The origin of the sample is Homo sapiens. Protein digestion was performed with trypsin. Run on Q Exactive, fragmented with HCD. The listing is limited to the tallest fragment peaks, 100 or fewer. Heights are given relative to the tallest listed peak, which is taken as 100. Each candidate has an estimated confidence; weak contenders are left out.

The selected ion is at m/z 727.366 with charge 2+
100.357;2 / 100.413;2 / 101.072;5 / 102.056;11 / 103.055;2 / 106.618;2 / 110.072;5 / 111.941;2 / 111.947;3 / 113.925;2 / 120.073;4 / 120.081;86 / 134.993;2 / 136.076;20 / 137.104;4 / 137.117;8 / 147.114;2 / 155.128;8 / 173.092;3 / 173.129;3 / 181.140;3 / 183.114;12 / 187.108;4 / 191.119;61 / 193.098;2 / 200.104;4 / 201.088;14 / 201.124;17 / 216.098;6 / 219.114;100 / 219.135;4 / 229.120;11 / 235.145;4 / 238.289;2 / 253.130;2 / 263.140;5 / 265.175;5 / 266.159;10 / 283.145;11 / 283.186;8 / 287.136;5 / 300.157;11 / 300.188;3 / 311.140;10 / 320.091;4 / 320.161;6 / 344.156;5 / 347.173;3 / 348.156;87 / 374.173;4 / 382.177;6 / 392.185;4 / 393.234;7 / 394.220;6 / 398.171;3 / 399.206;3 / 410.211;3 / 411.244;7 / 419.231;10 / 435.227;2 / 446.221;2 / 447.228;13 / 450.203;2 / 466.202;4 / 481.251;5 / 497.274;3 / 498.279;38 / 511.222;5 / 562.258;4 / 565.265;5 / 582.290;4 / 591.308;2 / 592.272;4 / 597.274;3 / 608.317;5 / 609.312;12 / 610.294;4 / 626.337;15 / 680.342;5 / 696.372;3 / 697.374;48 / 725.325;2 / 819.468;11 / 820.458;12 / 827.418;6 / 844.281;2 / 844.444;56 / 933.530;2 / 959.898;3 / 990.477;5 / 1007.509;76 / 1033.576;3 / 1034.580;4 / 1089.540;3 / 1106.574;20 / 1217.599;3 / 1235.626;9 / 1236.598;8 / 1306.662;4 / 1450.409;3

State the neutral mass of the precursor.
Neutral mass = 2 × (m/z − 1.00728) = 1452.717 Da.

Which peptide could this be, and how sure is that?
  FAEVYFAQSQQK[+8.0142] (prob. 0.99)

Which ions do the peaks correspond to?
mz,ion
219.114,b2
348.156,b3
120.081,imm F
1007.509,y8
191.119,a2
844.444,y7
697.374,y6
498.279,y4
1106.574,y9
136.076,imm Y
201.124,internal-EV-CO
626.337,y5
201.088,internal-AE
447.228,b4
609.312,y5-NH3
283.145,internal-YF-CO
300.157,internal-AEV
229.120,internal-EV
102.056,imm E
266.159,y2-NH3
311.140,internal-YF
419.231,a4
1235.626,y10
137.117,y1-H2O
283.186,y2
155.128,y1
393.234,y3-H2O
411.244,y3
216.098,internal-QS
394.220,y3-NH3
320.161,a3
382.177,internal-YFA
827.418,y7-NH3
101.072,imm Q
344.156,internal-QSQ
263.140,internal-VY
265.175,y2-H2O
287.136,internal-AQS
680.342,y6-NH3
481.251,y4-NH3
990.477,y8-NH3
235.145,internal-VY-CO
200.104,internal-AQ
392.185,internal-EVY
610.294,b5
374.173,internal-EVY-H2O
1306.662,y11
582.290,a5
347.173,internal-FAQ
173.092,internal-AE-CO
410.211,internal-VYF
1217.599,y10-H2O
1089.540,y9-NH3